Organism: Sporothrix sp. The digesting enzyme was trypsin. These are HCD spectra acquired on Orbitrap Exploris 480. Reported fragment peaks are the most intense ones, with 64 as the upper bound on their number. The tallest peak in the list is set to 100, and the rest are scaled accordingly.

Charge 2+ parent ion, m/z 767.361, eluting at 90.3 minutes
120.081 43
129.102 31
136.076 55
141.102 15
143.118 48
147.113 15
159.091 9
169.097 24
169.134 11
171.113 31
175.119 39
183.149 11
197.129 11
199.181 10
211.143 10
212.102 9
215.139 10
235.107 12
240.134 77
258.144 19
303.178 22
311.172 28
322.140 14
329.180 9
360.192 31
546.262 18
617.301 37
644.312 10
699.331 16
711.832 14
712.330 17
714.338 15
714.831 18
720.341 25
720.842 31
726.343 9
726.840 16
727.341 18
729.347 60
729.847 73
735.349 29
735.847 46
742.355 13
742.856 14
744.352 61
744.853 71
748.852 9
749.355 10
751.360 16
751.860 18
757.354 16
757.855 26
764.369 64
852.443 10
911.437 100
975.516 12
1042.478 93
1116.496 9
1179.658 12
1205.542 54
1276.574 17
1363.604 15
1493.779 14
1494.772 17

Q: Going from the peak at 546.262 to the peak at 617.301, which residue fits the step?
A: A gap of 71.039 fits alanine (A), residue mass 71.037.

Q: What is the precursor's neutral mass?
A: The expression (m/z − 1.00728) × 2 evaluates to 1532.707 Da.

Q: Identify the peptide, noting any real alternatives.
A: GLSAYMFFANEQR, probability 99%

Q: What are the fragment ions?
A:
120.08,Imm-F
136.08,Imm-Y
143.12,a2
171.11,b2
175.12,y1
235.11,internal AY
240.13,b3-H2O
258.14,b3
303.18,y2
311.17,b4-H2O
322.14,internal SAY
329.18,b4
546.26,y4
617.30,y5
729.85,y12-H2O++
764.37,y6
911.44,y7
1042.48,y8
1205.54,y9
1276.57,y10
1363.60,y11

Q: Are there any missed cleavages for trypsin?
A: No, none.

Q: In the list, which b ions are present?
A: b2, b3 and b4.